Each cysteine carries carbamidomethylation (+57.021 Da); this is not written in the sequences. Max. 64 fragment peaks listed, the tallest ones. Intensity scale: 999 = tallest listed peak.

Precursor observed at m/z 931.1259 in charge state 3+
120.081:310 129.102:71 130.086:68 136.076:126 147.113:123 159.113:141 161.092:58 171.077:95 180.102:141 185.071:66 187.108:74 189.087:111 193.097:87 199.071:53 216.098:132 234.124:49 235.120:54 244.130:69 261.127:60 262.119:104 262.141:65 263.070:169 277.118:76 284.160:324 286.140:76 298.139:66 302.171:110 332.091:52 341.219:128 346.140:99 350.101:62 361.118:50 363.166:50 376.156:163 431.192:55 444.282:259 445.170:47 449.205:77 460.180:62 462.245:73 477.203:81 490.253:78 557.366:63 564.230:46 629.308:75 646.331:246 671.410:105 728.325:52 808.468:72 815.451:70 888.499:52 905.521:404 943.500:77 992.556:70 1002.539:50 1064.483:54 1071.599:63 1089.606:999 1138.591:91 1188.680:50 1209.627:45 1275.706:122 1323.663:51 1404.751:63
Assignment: STLM[Oxidation]DSLFNTNFESVPSPHNLPTVK 0.99
Calculated monoisotopic mass: 2790.3534 Da | Matched intensity: 75% | Residues the ladder does not order: S1-T2, S6-F12, P22-V24
Peak annotations: 120.081 = Imm-F; 129.102 = y1-H2O; 130.086 = y1-NH3; 147.113 = y1; 159.113 = internal SV-CO; 161.092 = a2; 171.077 = b2-H2O; 187.108 = internal SV; 189.087 = b2; 216.098 = internal NT; 234.124 = internal FN-CO; 235.120 = internal PH; 261.127 = internal LM[Oxidation]; 262.119 = internal FN; 263.070 = internal M[Oxidation]D; 277.118 = internal FE; 284.160 = b3-H2O; 302.171 = b3; 332.091 = internal M[Oxidation]DS-H2O; 350.101 = internal M[Oxidation]DS; 363.166 = internal FNT; 376.156 = internal LM[Oxidation]D; 431.192 = b4-H2O; 444.282 = y4; 449.205 = b4; 462.245 = internal PHNL; 477.203 = internal TLM[Oxidation]D; 557.366 = y5; 564.230 = b5; 646.331 = internal PSPHNL; 671.410 = y6; 808.468 = y7; 888.499 = y8-NH3; 905.521 = y8; 992.556 = y9; 1071.599 = y10-H2O; 1089.606 = y10; 1188.680 = y11; 1275.706 = y12; 1404.751 = y13

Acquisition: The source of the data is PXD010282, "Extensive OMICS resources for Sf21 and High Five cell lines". Species listed for the study: Spodoptera frugiperda and Trichoplusia ni. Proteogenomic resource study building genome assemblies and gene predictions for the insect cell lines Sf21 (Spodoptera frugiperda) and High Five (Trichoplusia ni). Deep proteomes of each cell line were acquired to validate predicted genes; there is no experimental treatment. The sample: strain: Sf21; material: cells; extract: tryptic peptides, high pH reversed-phase prefractionated; method: MaxQuant Andromeda peak list, HCD FTMS. Protein cleavage by trypsin. Multiply charged fragments may be listed at their singly charged m/z, since the data were charge-deconvoluted.